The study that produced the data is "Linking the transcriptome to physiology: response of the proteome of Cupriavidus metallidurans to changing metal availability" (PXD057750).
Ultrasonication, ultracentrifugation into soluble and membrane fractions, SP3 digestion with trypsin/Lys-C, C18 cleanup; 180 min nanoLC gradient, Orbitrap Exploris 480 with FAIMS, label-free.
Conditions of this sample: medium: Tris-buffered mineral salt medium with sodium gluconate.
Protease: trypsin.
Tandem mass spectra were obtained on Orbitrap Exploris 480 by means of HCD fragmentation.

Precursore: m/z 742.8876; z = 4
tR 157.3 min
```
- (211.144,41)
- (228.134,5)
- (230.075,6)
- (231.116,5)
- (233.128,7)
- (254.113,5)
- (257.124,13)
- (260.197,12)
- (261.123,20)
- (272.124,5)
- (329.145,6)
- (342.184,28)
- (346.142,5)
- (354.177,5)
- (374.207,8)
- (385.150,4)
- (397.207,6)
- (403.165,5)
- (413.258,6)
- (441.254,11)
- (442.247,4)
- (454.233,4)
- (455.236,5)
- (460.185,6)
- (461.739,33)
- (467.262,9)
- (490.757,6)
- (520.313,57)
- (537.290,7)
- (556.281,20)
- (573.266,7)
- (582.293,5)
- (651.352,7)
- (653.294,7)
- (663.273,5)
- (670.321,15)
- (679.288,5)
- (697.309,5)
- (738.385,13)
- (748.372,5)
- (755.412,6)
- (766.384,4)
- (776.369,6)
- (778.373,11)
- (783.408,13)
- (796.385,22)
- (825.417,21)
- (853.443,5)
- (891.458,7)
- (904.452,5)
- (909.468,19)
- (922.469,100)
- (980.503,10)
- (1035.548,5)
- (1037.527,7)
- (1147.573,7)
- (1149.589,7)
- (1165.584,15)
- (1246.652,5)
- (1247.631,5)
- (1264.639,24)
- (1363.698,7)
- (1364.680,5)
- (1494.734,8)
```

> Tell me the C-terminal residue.
Lysine (K)

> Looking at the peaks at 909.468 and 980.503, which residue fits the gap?
The observed gap, 71.035, agrees with the residue mass of alanine (A), 71.037.

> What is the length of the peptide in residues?
The peptide has 29 residues.

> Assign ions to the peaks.
260.197 y2; 520.313 y4; 651.352 y5; 738.385 y6; 825.417 y7; 922.469 y8; 461.739 y8^2; 1035.548 y9; 1149.589 y10; 1363.698 y12; 1494.734 y13; 354.177 b5; 467.262 b6; 582.293 b7; 697.309 b8; 796.385 b9; 909.468 b10; 980.503 b11; 1037.527 b12; 1165.584 b13; 904.452 y8-H2O; 778.373 b9-H2O; 891.458 b10-H2O; 1147.573 b13-H2O; 1246.652 b14-H2O; 1247.631 b14-NH3; 211.144 internal PI; 228.134 internal QV; 230.075 internal DN; 231.116 internal MV; 233.128 internal PY-CO; 254.113 internal PSS-H2O; 257.124 internal AGQ; 261.123 internal PY; 272.124 internal PSS; 329.145 internal VDN; 342.184 internal PIM; 346.142 internal MVD; 374.207 internal PYI; 397.207 internal PALN(+0.98); 403.165 internal PSSM; 441.254 internal VPIM; 460.185 internal MVDN; 556.281 internal PIMVD; 670.321 internal PIMVDN

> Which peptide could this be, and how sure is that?
GAGPALN(+0.98)DVLAGQVPIMVDNLPSSMPYIK, 98%

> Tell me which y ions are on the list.
y2, y4, y5, y6, y7, y8, y9, y10, y12 and y13.

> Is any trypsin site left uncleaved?
Count: 0.

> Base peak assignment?
At m/z 922.469 the ion is y8, which denotes the last 8 residues (PSSMPYIK), charge 1+.